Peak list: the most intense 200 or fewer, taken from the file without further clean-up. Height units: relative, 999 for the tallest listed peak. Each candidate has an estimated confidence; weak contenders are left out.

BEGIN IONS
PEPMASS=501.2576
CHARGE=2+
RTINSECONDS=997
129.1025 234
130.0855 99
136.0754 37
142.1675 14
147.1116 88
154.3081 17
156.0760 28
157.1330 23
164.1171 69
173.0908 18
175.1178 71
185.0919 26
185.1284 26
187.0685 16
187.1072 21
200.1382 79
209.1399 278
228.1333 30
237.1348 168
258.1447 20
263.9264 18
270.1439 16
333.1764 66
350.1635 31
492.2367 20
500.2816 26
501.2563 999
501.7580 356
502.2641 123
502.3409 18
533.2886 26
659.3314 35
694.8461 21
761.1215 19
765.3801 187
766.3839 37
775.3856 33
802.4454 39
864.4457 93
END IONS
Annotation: 129.1025 y1-H2O | 130.0855 y1-NH3 | 147.1116 y1 | 209.1399 a2 | 237.1348 b2 | 258.1447 y2-H2O | 333.1764 y3 | 350.1635 b3-H2O | 501.2563 precursor(2+) | 501.7580 precursor(2+) iso1 | 502.2641 precursor(2+) iso2 | 533.2886 y5 | 765.3801 y7 | 766.3839 y7 iso1 | 864.4457 y8
Sequence: HVMTSLGEK (0.99)
Modified residues: none | Molecular formula: C42H72N12O14S | Error: -0.5 ppm | Matched intensity: 80% | Backbone bonds with an ion: 5 of 8 | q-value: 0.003 | Neutral mass: 1000.501 Da

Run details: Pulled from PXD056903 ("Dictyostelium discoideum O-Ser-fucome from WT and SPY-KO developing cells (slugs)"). The biological material was derived from Dictyostelium discoideum. O-fucosylated proteins of Dictyostelium discoideum slugs were captured by immunoprecipitation with anti-O-Ser-fucose antibodies. Wild-type AX3 was compared with a spy knockout lacking the O-fucosyltransferase, using three biological replicates with three technical replicates each. Experimental condition: strain: AX3; genotype: wild type; treatment: immunoprecipitation with anti-O-Ser-fucose antibody; extract: anti-FOS immunoprecipitate. Digest: trypsin. How were the spectra acquired? On Q Exactive Plus, using HCD.